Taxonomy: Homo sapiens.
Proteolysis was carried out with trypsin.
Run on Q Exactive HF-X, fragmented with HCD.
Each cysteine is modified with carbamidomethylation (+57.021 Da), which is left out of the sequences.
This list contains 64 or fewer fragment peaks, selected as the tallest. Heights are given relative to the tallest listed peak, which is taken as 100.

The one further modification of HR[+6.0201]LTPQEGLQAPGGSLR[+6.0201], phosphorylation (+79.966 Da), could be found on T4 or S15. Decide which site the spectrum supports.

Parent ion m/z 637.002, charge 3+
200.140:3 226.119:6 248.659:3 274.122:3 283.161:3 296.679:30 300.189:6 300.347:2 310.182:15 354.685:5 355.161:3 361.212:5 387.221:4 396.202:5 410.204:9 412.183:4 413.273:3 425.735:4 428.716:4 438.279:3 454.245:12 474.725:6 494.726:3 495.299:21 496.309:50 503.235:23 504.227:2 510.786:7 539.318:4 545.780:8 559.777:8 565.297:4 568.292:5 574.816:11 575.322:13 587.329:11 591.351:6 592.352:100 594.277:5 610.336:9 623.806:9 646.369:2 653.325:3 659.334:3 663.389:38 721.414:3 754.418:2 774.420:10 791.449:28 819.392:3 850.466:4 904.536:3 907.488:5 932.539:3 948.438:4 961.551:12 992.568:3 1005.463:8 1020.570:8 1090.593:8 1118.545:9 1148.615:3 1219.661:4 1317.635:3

What is seen for y6^2 at 296.679, y6 at 592.352 and y7 at 663.389 fits T4 and does not fit S15. HR[+6.0201]LT[+79.9663]PQEGLQAPGGSLR[+6.0201], modified at T4.

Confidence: 0.99
Annotation: PQ internal (226.12), b4-H3PO4^2 (248.66), b2-NH3 (283.16), y6^2 (296.68), b2 (300.19), PQE internal (355.16), b6-H3PO4^2 (361.21), y8-H2O^2 (387.22), b6^2 (410.20), PQEG internal (412.18), b3 (413.27), b7-H3PO4^2 (425.74), y4 (438.28), b8-H3PO4^2 (454.25), b7^2 (474.73), b8-NH3^2 (494.73), y5 (495.30), b4-H3PO4 (496.31), b8^2 (503.24), b9-H3PO4^2 (510.79), b9^2 (559.78), b10-H3PO4^2 (574.82), y6-NH3 (575.32), y6 (592.35), b11-H3PO4^2 (610.34), b10^2 (623.81), y7-NH3 (646.37), PQEGLQ internal (653.33), b11^2 (659.33), y7 (663.39), b6-H3PO4 (721.41), y8-NH3 (774.42), y8 (791.45), b6 (819.39), b7-H3PO4 (850.47), y9 (904.54), b8-H3PO4 (907.49), b7 (948.44), y10 (961.55), b8 (1005.46), b9-H3PO4 (1020.57), y11 (1090.59), b9 (1118.55), b10-H3PO4 (1148.62), b11-H3PO4 (1219.66), b11 (1317.64)